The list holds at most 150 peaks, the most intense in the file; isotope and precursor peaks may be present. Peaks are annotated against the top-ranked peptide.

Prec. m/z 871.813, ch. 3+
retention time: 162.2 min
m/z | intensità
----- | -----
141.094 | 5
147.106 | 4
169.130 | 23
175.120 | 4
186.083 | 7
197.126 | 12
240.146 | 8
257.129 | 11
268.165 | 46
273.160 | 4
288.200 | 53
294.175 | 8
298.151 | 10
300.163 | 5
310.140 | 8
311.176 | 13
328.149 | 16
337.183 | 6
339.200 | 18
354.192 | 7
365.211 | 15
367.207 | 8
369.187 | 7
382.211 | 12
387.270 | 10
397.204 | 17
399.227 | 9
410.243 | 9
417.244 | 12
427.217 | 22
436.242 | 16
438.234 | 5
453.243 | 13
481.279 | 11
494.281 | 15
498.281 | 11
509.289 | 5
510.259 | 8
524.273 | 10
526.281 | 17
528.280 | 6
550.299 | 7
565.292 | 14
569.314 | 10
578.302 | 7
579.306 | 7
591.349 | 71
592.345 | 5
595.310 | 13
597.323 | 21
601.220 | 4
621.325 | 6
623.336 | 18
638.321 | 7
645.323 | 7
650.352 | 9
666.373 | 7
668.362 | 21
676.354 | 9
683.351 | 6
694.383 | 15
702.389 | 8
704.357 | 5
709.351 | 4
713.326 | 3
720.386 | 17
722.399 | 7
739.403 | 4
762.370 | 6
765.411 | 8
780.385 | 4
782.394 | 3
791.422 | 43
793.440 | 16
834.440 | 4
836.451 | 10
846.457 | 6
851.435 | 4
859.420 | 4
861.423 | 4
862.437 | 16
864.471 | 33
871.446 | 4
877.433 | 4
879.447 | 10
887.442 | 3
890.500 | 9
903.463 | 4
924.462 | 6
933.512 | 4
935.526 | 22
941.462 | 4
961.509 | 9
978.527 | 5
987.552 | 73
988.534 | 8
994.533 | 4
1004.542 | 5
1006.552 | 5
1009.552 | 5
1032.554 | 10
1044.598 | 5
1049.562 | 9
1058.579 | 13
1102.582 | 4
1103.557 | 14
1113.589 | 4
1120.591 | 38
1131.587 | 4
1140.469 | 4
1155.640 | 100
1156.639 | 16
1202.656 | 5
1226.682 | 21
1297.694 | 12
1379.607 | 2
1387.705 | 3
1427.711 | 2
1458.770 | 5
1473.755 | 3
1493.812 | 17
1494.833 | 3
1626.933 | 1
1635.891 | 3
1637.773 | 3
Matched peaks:
int(PV): 197.126
b3: 257.129
int(APV): 268.165
y2: 294.175
int(PTE-H2O): 310.140
int(PTE): 328.149
int(APAP): 337.183
int(VAAP): 339.200
int(PVAE): 397.204
int(VPTE): 427.217
b5: 453.243
y9++: 494.281
int(PVPTE): 524.273
int(PTEVV): 526.281
b6: 550.299
int(PAPVAE): 565.292
y11-H2O++: 569.314
y5: 591.349
int(PTEVVA): 597.323
int(PVPTEV): 623.336
y6-H2O: 702.389
y6: 720.386
b8-H2O: 762.370
b8: 780.385
y7: 791.422
b9-NH3: 862.437
b9: 879.447
y8: 890.500
b10-NH3: 961.509
b10: 978.527
y9: 987.552
y21++: 1032.554
b11: 1049.562
y10: 1058.579
b12-H2O: 1102.582
b12-NH3: 1103.557
b12: 1120.591
y11: 1155.640
y11 iso1: 1156.639
y12: 1226.682
y13: 1297.694
b16: 1458.770
y15: 1493.812
y17: 1635.891
Interpretation: ANAPVPTEVVAAPVAAPAPVAEPSLFK
ID confidence: 99%
PTMs: none; Elemental formula: C121H193N29O35; Theoretical neutral mass: 2612.4214 Da; Intensity explained: 56%; Bond coverage: 18 of 26; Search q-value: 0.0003; Measured neutral mass: 2612.417 Da

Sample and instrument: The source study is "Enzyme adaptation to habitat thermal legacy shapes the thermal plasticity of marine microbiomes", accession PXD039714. Sample conditions: organism: marine sediment microbial community; material: marine sediment proteome. The sample was digested using trypsin. These spectra were measured on TripleTOF 5600.